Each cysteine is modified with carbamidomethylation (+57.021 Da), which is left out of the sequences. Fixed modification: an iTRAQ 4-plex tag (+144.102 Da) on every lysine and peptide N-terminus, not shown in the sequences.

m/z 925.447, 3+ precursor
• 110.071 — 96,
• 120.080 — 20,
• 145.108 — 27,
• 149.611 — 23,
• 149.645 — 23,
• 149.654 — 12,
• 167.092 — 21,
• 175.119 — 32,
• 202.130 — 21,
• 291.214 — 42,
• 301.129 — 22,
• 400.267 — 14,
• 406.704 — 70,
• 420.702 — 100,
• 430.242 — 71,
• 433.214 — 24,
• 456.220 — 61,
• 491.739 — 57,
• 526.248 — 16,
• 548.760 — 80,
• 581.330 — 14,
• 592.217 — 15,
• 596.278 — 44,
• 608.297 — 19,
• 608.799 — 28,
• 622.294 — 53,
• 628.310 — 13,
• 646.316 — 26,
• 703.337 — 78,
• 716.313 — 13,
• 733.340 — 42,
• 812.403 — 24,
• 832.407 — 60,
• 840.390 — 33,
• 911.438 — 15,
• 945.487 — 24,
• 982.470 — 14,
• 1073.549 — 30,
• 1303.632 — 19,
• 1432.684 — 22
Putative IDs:
  GIDSEGHAANFVETEQIVHYSGNR (confident, 99%)
Chemical formula: C116[13C]3H180N35[15N]O41 | Calculated monoisotopic mass: 2773.3178 Da | Intensity explained: 79% | Cleavages seen: 18 of 23 | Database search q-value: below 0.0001 | Organism: Mus musculus
Peak labels:
• 110.071 — 96 immonium H,
• 120.080 — 20 immonium F,
• 145.108 — 27 whole tag,
• 149.611 — 23 ?,
• 149.645 — 23 ?,
• 149.654 — 12 ?,
• 167.092 — 21 ?,
• 175.119 — 32 y1,
• 202.130 — 21 b1,
• 291.214 — 42 ?,
• 301.129 — 22 HY internal,
• 400.267 — 14 ?,
• 406.704 — 70 ?,
• 420.702 — 100 b7²⁺,
• 430.242 — 71 b3,
• 433.214 — 24 y4,
• 456.220 — 61 b8²⁺,
• 491.739 — 57 b9²⁺,
• 526.248 — 16 ?,
• 548.760 — 80 b10²⁺,
• 581.330 — 14 ?,
• 592.217 — 15 ?,
• 596.278 — 44 y5,
• 608.297 — 19 ?,
• 608.799 — 28 ?,
• 622.294 — 53 b11²⁺,
• 628.310 — 13 b5-H2O,
• 646.316 — 26 b5,
• 703.337 — 78 b6,
• 716.313 — 13 y6-NH3,
• 733.340 — 42 y6,
• 812.403 — 24 a7,
• 832.407 — 60 y7,
• 840.390 — 33 b7,
• 911.438 — 15 b8,
• 945.487 — 24 y8,
• 982.470 — 14 b9,
• 1073.549 — 30 y9,
• 1303.632 — 19 y11,
• 1432.684 — 22 y12

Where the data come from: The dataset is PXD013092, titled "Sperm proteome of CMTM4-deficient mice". Organism of origin: Mus musculus. Sample conditions: material: sperm; itraq mix: Cmtm4 knockout and wild type. Enzyme used for proteolysis: trypsin. Spectrometer: Q Exactive.